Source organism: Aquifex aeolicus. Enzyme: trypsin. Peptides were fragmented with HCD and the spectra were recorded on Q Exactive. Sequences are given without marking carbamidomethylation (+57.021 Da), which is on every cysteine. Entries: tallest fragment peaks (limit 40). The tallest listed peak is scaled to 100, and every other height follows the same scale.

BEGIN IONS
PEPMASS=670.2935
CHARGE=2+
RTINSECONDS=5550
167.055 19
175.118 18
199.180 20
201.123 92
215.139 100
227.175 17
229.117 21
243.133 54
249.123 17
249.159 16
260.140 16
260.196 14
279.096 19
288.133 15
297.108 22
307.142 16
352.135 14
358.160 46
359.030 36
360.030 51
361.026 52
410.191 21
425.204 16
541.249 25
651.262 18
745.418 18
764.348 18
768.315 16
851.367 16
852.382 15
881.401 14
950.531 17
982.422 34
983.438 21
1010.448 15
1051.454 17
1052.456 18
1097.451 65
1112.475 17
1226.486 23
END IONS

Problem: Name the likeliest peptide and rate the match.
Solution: LEDMSLEEMDK
Probability: 99%

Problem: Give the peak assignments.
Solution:
215.139,a2+
243.133,b2+
358.160,b3+
651.262,y5+
764.348,y6+
982.422,y8+
1097.451,y9+
1226.486,y10+

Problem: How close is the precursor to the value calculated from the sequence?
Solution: Calc. m/z 670.2914, error +3.1 ppm.

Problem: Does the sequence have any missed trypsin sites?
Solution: No, none.